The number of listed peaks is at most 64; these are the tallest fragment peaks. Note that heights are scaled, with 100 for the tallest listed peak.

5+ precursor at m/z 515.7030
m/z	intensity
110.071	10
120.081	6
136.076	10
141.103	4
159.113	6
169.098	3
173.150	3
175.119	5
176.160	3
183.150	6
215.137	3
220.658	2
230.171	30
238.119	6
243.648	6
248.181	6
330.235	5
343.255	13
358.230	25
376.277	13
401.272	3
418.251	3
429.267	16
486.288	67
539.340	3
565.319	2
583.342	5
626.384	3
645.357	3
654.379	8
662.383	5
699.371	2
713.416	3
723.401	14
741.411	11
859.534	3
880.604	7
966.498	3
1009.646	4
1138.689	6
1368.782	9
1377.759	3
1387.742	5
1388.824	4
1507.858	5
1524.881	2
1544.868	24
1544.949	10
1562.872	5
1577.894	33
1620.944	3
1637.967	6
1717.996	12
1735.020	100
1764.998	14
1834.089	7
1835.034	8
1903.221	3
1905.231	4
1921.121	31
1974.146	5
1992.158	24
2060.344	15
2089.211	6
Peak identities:
376.277  y1 +K(tmt)
880.604  y3 +FK(tmt)
1009.646  y4 +E
1138.689  y5 +E
1368.782  y7 +TE
1524.881  y8 +R
1637.967  y9 +L
1735.020  y10 +P
1834.089  y11 +V
1921.121  y12 +S
1992.158  y13 +A
2089.211  y14 +P
358.230  b1 +(tmt)-Q
429.267  b2 +A
486.288  b3 +G
583.342  b4 +P
654.379  b5 +A
741.411  b6 +S
1507.858  y8-NH3
1620.944  y9-NH3
1717.996  y10-NH3
1974.146  y13-H2O
723.401  b6-H2O
330.235  a1
401.272  a2
626.384  a5
713.416  a6
141.103  int PA-CO
169.098  int PA
120.081  imm. F
230.171  tag ion
Call: (tmt)-QAGPASVPLRTEEEFK(tmt)K(tmt)
Confidence in the match: high
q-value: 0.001
Protein: Protein disulfide-isomerase A3 (PDIA3, P30101)
Residues: 131-147
Protein's organism: Homo sapiens
Measured neutral mass: 2573.479 Da
Order taken from the database: T11-E12, F15-K16

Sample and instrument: Sample source (organism): Homo sapiens. Conditions of this sample: strain: iPSC line with NKX2-1 GFP and SFTPC tdTomato reporters; material: iPSC-derived alveolar epithelial type 2 cells; genotype: doxycycline-inducible KRAS G12D in AAVS1; extract: whole proteome; tmt mix: doxycycline vs vehicle. For digestion, trypsin was used. Mass spectrometer used: Q Exactive HF-X. The peak lists were processed by MaxQuant, which moves fragments of known charge to their 1+ m/z.